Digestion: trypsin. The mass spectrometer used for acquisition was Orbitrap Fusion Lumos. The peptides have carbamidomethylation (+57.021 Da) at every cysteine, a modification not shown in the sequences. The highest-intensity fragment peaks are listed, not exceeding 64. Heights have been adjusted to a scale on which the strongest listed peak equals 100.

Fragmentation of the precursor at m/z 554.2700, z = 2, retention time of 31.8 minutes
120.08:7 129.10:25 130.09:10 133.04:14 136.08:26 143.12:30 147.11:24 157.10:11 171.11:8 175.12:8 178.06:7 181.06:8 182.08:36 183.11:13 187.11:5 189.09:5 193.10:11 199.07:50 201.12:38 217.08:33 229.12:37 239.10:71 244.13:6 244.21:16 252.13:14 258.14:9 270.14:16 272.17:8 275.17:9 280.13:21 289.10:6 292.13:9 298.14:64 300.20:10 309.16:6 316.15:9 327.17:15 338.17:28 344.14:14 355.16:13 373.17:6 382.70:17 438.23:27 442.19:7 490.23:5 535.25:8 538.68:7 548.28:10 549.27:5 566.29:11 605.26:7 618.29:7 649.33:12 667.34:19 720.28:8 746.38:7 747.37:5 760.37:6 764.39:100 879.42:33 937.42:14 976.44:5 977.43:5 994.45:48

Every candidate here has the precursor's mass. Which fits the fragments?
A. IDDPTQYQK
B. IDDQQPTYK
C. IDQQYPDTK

A

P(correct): 99%
Assigned peaks: {"147.11": "y1", "275.17": "y2", "438.23": "y3", "566.29": "y4", "667.34": "y5", "764.39": "y6", "382.70": "y6²⁺", "879.42": "y7", "994.45": "y8", "229.12": "b2", "344.14": "b3", "129.10": "y1-H2O", "130.09": "y1-NH3", "258.14": "y2-NH3", "548.28": "y4-H2O", "549.27": "y4-NH3", "649.33": "y5-H2O", "746.38": "y6-H2O", "976.44": "y8-H2O", "977.43": "y8-NH3", "201.12": "a2", "316.15": "a3", "292.13": "int(QY)", "309.16": "int(PTQ-H2O)", "327.17": "int(PTQ)", "442.19": "int(DPTQ)", "490.23": "int(PTQY)", "618.29": "int(PTQYQ)", "136.08": "imm Y"}